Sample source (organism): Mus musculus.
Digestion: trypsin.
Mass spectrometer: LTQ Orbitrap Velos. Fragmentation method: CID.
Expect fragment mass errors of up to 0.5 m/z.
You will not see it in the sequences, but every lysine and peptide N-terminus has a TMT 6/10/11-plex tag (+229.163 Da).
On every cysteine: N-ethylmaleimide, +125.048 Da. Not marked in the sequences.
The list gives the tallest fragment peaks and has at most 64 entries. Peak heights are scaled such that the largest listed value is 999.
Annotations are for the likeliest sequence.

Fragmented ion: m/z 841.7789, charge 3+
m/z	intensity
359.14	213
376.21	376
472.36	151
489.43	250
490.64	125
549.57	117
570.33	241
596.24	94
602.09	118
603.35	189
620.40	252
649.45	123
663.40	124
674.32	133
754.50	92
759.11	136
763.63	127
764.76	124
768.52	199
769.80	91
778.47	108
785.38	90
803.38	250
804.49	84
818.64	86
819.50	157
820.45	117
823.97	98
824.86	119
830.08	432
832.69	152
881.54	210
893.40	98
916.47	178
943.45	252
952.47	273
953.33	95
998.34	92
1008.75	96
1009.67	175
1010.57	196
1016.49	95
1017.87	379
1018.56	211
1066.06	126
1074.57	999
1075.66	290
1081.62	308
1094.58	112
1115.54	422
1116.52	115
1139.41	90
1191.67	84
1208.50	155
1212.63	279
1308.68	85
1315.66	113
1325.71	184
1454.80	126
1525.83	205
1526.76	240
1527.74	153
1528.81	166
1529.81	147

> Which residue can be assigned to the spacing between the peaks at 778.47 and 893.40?
The gap equals 114.93 and corresponds to aspartate (D), which has a residue mass of 115.03.

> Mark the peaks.
376.21 = y1 +K | 489.43 = y2 +L | 620.40 = y3 +M | 778.47 = y5 +SA | 893.40 = y6 +D | 1094.58 = y8 +SN | 1208.50 = y9 +N | 754.50 = y12²⁺ +VSL | 570.33 = b4 | 785.38 = b6 +SQ | 1016.49 = b9 +GSS | 1115.54 = b10 +V | 602.09 = b11²⁺ +S | 1315.66 = b12 +L | 759.11 = b14²⁺ +NS | 952.47 = b18²⁺ | 1017.87 = b19²⁺ +M | 1074.57 = b20²⁺ +L | 472.36 = y2-NH3 | 603.35 = y3-NH3 | 649.45 = b12-H2O²⁺ | 943.45 = b18-H2O²⁺ | 1116.52 = b10+i

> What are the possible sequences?
GSPVSQGSSVSLNSNDSAMLK (0.99)

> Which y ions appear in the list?
y1, y2, y3, y5, y6, y8, y9 and y12.

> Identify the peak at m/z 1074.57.
It is b20²⁺ at m/z 1074.57: the first 20 residues (GSPVSQGSSVSLNSNDSAML), charge 2+.